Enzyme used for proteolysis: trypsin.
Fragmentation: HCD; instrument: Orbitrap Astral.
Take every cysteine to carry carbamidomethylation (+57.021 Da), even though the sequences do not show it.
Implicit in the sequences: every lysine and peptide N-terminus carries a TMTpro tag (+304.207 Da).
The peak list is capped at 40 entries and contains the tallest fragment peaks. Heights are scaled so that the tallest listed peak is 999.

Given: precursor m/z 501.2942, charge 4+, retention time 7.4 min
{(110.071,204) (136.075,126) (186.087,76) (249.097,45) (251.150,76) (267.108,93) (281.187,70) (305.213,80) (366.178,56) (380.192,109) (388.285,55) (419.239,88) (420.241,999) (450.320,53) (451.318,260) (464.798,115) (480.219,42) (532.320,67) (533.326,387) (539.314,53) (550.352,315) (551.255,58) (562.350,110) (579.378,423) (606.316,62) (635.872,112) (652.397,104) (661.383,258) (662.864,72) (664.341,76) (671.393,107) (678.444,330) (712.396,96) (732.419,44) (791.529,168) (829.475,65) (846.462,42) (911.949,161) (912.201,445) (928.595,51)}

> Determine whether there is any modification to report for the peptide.
Modifications to report: none.

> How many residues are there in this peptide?
Residue count: 12.

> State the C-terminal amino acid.
Lysine [K].

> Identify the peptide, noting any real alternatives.
1. DLQANVEHLVQK | 0.99

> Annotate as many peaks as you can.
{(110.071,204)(immonium H) (136.075,126)(unassigned) (186.087,76)(AN internal) (249.097,45)(EH-H2O internal) (251.150,76)(HL internal) (267.108,93)(EH internal) (281.187,70)(unassigned) (305.213,80)(intact tag) (366.178,56)(VEH internal) (380.192,109)(EHL internal) (388.285,55)(unassigned) (419.239,88)(unassigned) (420.241,999)(b1) (450.320,53)(unassigned) (451.318,260)(y1) (464.798,115)(y5++) (480.219,42)(NVEH internal) (532.320,67)(unassigned) (533.326,387)(b2) (539.314,53)(unassigned) (550.352,315)(unassigned) (551.255,58)(unassigned) (562.350,110)(y2-NH3) (579.378,423)(y2) (606.316,62)(b8++) (635.872,112)(y8++) (652.397,104)(unassigned) (661.383,258)(b3) (662.864,72)(b9++) (664.341,76)(unassigned) (671.393,107)(y9++) (678.444,330)(y3) (712.396,96)(b10++) (732.419,44)(b4) (791.529,168)(y4) (829.475,65)(unassigned) (846.462,42)(b5) (911.949,161)(unassigned) (912.201,445)(unassigned) (928.595,51)(y5)}

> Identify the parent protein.
ATP-dependent 6-phosphofructokinase, muscle type (PFKM, P08237), residues 604 to 615.

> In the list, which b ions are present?
b1, b2, b3, b4, b5, b8, b9 and b10.

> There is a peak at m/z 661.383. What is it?
The peak at m/z 661.383 is assigned to b3, which represents the first 3 residues (DLQ), charge 1+.